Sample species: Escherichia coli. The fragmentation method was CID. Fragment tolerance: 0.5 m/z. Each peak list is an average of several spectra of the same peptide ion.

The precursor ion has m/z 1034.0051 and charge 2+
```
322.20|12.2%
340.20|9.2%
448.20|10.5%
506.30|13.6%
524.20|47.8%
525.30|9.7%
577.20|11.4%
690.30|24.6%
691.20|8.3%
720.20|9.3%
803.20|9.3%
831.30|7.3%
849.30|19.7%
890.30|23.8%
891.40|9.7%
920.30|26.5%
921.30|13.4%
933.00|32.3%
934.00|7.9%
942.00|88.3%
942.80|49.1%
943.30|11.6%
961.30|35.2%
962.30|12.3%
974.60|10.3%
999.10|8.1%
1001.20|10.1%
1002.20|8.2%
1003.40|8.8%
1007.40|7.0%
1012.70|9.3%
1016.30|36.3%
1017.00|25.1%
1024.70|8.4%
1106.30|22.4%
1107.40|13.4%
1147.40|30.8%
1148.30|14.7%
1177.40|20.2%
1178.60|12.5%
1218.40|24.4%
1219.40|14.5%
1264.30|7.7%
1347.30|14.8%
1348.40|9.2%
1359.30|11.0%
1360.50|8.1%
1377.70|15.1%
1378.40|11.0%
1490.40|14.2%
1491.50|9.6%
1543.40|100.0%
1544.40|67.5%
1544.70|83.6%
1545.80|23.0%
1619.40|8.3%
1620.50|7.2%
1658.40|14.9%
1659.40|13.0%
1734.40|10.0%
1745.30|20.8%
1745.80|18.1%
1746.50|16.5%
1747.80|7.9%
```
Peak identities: [(322.20, "b3"), (448.20, "y4"), (524.20, "b5"), (525.30, "b5 iso1"), (577.20, "y5"), (690.30, "y6"), (691.20, "y6 iso1"), (720.20, "b7"), (803.20, "y7"), (831.30, "b8-H2O"), (849.30, "b8"), (890.30, "y8"), (891.40, "y8 iso1"), (920.30, "b9"), (921.30, "b9 iso1"), (933.00, "y17-H2O²⁺"), (942.00, "y17²⁺"), (943.30, "y9-H2O"), (961.30, "y9"), (962.30, "y9 iso1"), (1024.70, "precursor-H2O²⁺"), (1106.30, "b10"), (1107.40, "b10 iso1"), (1147.40, "y10"), (1148.30, "y10 iso1"), (1177.40, "b11"), (1178.60, "b11 iso1"), (1218.40, "y11"), (1219.40, "y11 iso1"), (1264.30, "b12"), (1347.30, "y12"), (1348.40, "y12 iso1"), (1377.70, "b13"), (1543.40, "y14"), (1544.40, "y14 iso1"), (1658.40, "y15"), (1659.40, "y15 iso1"), (1745.80, "y16")]
Candidate: ALHSDPVEAWASIIEDADK
Match probability: 0.99
Modified residues: none | Formula: C91H139N23O32 | Intensity explained: 66% | Cleavages seen: 13 of 18 | Protein match: Respiratory nitrate reductase 1 alpha chain (narG, P09152)